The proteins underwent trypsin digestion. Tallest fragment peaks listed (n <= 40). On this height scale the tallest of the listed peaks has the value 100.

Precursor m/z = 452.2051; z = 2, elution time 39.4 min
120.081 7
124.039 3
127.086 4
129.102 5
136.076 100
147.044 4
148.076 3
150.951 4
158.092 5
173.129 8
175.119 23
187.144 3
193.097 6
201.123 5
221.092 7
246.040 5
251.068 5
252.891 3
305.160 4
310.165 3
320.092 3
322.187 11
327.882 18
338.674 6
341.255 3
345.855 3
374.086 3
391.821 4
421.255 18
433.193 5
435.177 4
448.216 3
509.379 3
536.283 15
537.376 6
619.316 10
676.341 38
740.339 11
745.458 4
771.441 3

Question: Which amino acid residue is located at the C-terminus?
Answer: R, arginine.

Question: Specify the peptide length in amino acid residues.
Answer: It has 7 residues.

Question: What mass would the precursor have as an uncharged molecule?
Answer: 902.396 Da, from (m/z − 1.00728) × 2.

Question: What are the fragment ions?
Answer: immonium Y = 136.076, y6-CH4SO = 676.341, y1 = 175.119, y3 = 421.255, y4 = 536.283, y2 = 322.187, y6 = 740.339, y5-CH4SO = 619.316, immonium F = 120.081, b2 = 221.092, a2 = 193.097, y1-NH3 = 158.092, y2-NH3 = 305.160, internal-GM[Oxidation]D = 320.092

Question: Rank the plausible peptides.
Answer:
  YGM[Oxidation]DVFR (99%)

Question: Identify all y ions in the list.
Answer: y1, y2, y3, y4 and y6.

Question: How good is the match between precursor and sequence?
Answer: By calculation the m/z is 452.2051, which means an error of 0.0 ppm.